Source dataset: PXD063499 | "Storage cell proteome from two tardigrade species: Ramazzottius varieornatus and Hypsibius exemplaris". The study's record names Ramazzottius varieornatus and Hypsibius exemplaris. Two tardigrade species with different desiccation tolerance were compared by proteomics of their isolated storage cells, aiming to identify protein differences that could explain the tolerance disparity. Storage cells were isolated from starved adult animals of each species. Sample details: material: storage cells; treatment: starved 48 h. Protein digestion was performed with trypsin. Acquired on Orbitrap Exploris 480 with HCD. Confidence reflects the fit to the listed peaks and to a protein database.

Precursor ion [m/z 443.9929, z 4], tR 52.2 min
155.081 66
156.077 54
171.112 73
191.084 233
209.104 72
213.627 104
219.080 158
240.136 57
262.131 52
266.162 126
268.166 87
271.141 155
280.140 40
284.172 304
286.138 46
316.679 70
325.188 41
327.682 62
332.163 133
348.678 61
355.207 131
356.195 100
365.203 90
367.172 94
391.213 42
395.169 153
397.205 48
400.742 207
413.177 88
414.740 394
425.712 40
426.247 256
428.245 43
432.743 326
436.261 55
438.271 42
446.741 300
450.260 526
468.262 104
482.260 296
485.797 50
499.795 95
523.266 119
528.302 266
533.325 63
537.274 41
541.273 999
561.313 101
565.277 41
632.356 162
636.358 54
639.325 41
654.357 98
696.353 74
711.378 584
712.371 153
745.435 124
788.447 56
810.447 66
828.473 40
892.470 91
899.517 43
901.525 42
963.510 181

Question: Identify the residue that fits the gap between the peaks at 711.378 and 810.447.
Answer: Gap of 99.069 observed, consistent with residue mass 99.068 for valine (V).

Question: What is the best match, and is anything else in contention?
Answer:
1. M[Oxidation]AIAVHGPVAVGIDAAHK - 99%

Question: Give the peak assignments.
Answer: 155.081 = b2-64, 171.112 = int. AV, 191.084 = a2, 209.104 = int. AH, 213.627 = y4^2, 219.080 = b2, 262.131 = y5-18^2, 266.162 = y2-18, 268.166 = b3-64, 271.141 = y5^2, 280.140 = int. AAH, 284.172 = y2, 286.138 = int. GID, 325.188 = int. GPVA, 327.682 = y6^2, 332.163 = b3, 348.678 = b7^2, 355.207 = y3, 356.195 = y7^2, 395.169 = int. DAAH, 397.205 = b8^2, 426.247 = y4, 438.271 = b5-64, 446.741 = b9^2, 482.260 = b10^2, 523.266 = y5-18, 541.273 = y5, 632.356 = b7-64, 639.325 = b6, 654.357 = y6, 696.353 = b7, 711.378 = y7, 810.447 = y8, 828.473 = b9-64, 892.470 = b9, 963.510 = b10

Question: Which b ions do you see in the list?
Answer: b2, b3, b6, b7, b8, b9 and b10.